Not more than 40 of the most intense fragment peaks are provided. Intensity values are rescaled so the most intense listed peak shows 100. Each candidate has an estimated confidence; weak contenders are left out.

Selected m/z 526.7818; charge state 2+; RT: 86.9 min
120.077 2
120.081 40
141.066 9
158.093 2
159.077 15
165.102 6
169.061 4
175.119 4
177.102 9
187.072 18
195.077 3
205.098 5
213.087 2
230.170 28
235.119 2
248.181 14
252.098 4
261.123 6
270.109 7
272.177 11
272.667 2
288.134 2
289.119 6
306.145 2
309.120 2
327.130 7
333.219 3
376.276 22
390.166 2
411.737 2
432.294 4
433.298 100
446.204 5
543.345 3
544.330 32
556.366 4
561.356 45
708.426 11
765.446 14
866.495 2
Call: GETGFQGK[TMT6plex]
Confidence: very strong
Monoisotopic mass: 1051.5501 Da
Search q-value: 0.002
Neutral mass: 1051.549 Da
Order not shown by the fragments: G1-E2
Assigned peaks: imm F = 120.081, a2 = 159.077, b2-H2O = 169.061, internal GF-CO = 177.102, b2 = 187.072, internal GF = 205.098, cleaved tag = 230.170, b3-H2O = 270.109, internal TGF-H2O = 288.134, internal TGF = 306.145, b4-H2O = 327.130, y1 = 376.276, y2 = 433.298, y3-H2O = 543.345, y3-NH3 = 544.330, y3 = 561.356, y4 = 708.426, y5 = 765.446, y6 = 866.495

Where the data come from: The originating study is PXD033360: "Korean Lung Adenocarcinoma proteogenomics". The biological source of the sample is Homo sapiens. Experimental condition: material: lung tissue; clinical group: never-smoker lung adenocarcinoma without EGFR or ALK alteration; extract: tryptic peptides, high-pH reversed-phase fraction, global proteome; fraction: 16. The proteins were cleaved with trypsin. Run on Q Exactive, fragmented with HCD.